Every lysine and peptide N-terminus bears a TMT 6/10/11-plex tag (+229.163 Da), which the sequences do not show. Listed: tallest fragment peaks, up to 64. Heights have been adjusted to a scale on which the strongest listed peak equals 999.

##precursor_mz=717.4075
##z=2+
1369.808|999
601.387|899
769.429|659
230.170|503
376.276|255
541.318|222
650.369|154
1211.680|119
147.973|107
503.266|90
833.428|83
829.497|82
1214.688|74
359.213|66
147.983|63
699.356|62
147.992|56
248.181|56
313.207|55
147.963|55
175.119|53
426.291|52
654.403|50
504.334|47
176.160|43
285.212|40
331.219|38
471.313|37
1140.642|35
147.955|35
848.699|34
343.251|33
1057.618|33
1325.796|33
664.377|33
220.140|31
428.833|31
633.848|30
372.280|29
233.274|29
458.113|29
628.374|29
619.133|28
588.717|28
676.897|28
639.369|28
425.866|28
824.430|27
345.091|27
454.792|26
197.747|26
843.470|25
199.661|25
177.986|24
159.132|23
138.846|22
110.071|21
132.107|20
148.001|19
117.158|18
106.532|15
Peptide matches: {"M[Oxidation]LDLDPQK": "fairly high, 95%"}
Molecular formula: C57[13C]8H110N12[15N]2O19S; Monoisotopic mass: 1432.8001 Da; Precursor mass error: +0.2 ppm; Share of listed intensity explained: 49%; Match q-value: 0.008; Taxon: Canis lupus
Matched peaks: 230.170 cleaved tag, 376.276 y1, 426.291 b2-CH4SO, 504.334 y2, 541.318 b3-CH4SO, 601.387 y3, 654.403 b4-CH4SO, 769.429 b5-CH4SO, 829.497 y5, 833.428 b5, 1057.618 y7

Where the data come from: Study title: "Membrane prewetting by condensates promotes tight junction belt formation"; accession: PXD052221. Sample species: Canis lupus familiaris. Conditions of this sample: strain: MDCK-II. Enzyme: trypsin. The mass spectrometer used for acquisition was Orbitrap Fusion Lumos.